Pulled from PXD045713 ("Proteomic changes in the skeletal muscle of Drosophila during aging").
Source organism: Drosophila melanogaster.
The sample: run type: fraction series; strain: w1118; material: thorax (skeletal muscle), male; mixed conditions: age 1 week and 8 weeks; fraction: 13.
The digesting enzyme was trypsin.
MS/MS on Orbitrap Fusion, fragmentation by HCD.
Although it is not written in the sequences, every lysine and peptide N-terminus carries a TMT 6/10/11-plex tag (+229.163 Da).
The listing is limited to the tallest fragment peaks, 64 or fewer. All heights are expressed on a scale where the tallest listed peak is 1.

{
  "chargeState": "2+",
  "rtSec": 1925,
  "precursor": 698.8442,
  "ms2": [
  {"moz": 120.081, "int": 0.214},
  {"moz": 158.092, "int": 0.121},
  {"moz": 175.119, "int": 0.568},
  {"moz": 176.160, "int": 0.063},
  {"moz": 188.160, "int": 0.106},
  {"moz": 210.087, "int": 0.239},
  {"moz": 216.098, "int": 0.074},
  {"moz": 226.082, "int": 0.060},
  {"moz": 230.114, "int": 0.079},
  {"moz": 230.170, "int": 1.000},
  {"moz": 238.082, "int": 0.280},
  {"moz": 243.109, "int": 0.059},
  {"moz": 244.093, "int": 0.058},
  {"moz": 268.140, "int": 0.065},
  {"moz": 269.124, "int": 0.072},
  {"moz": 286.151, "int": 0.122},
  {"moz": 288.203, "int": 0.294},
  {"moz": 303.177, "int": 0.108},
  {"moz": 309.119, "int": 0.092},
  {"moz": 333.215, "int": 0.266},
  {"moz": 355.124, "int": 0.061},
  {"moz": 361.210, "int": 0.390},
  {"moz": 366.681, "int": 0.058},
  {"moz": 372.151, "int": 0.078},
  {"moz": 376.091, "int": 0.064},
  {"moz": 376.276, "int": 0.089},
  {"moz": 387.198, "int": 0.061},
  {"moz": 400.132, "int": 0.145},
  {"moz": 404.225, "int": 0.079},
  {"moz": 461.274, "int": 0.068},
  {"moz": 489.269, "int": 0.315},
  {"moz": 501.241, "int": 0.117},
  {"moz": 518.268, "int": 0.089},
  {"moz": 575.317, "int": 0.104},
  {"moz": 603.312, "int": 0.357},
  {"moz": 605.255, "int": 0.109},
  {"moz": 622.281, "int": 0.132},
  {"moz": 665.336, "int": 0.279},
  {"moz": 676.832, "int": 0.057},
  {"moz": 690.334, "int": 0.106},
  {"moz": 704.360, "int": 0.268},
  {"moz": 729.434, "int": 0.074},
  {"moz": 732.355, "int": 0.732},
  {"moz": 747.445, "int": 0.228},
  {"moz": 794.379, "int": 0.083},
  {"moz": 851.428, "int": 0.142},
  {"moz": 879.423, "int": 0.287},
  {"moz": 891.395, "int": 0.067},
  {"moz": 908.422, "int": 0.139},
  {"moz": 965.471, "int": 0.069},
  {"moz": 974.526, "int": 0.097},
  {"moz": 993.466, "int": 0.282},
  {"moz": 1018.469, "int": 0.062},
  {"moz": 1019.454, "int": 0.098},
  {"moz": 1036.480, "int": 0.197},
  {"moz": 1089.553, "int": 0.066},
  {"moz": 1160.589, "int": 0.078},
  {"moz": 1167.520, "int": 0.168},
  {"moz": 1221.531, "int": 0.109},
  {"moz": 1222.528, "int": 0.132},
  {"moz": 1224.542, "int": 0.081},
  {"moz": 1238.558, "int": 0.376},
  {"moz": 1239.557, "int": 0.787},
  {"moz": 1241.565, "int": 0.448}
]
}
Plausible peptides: {"MQNEFNTQR": 0.99}
Mods: only the fixed ones
Elemental formula: C55[13C]4H94N17[15N]O19S
Calculated monoisotopic mass: 1395.6768 Da
Precursor mass error: -2.1 ppm
Explained intensity: 61%
Bond coverage: 8 of 8
Protein match: LD23155p (Rbpn-5, Q9W2M0)
Residues: 39-47
Order taken from the database: none
Annotation: 120.081 [imm(F)] | 158.092 [y1-NH3] | 175.119 [y1] | 216.098 [int. NT] | 226.082 [int. NE-H2O] | 230.114 [int. TQ] | 230.170 [intact tag] | 243.109 [int. QN] | 244.093 [int. NE] | 286.151 [y2-NH3] | 303.177 [y2] | 333.215 [a1] | 361.210 [b1] | 372.151 [int. QNE] | 387.198 [y3-NH3] | 404.225 [y3] | 461.274 [a2] | 489.269 [b2] | 501.241 [y4-NH3] | 518.268 [y4] | 575.317 [a3] | 603.312 [b3] | 665.336 [y5] | 690.334 [precursor-NH3^2] | 704.360 [a4] | 732.355 [b4] | 794.379 [y6] | 851.428 [a5] | 879.423 [b5] | 891.395 [y7-NH3] | 908.422 [y7] | 965.471 [a6] | 993.466 [b6] | 1018.469 [y8-H2O] | 1019.454 [y8-NH3] | 1036.480 [y8]